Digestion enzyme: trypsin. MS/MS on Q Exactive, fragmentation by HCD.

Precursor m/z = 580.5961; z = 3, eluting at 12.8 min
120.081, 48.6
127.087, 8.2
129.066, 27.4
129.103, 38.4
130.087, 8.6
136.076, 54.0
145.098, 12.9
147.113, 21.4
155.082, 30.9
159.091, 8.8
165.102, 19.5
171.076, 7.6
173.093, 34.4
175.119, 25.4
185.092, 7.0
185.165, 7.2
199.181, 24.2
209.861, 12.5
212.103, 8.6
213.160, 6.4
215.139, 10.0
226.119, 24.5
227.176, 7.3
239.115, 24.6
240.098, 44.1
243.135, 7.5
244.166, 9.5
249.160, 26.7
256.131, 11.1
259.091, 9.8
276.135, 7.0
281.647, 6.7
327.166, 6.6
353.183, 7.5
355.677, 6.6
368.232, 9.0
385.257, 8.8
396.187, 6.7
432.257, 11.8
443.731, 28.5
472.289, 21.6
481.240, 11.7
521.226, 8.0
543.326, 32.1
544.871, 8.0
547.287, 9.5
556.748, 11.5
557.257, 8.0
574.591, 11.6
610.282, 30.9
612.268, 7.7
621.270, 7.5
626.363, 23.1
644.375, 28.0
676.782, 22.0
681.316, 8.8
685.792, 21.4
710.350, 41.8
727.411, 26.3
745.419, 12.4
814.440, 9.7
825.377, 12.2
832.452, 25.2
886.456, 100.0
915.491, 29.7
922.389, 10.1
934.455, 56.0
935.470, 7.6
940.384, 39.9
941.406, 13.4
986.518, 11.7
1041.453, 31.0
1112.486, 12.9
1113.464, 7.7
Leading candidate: QQIEEATS(fo)DYDREK (confidence 0.90)
Modifications: formylation on S8
Formula: C71H110N20O31
Theoretical neutral mass: 1738.7646 Da
Precursor mass error: +1.1 ppm
Intensity explained: 34%
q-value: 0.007
Precursor neutral mass: 1738.766 Da
Assigned peaks:
147.113	y(1)
432.257	y(3)
547.287	y(4)
710.350	y(5)
355.677	y(5)++
825.377	y(6)
1041.453	y(8)
521.226	y(8)++
1112.486	y(9)
556.748	y(9)++
621.270	y(10)++
685.792	y(11)++
129.103	y(1)-H2O
130.087	y(1)-NH3
922.389	y(7)-H2O
612.268	y(10)-H2O++
676.782	y(11)-H2O++
239.115	b(2)-H2O
240.098	b(2)-NH3
353.183	b(3)-NH3
481.240	b(4)-H2O
610.282	b(5)-H2O
681.316	b(6)-H2O
574.591	parent-H2O+++
136.076	immonium Y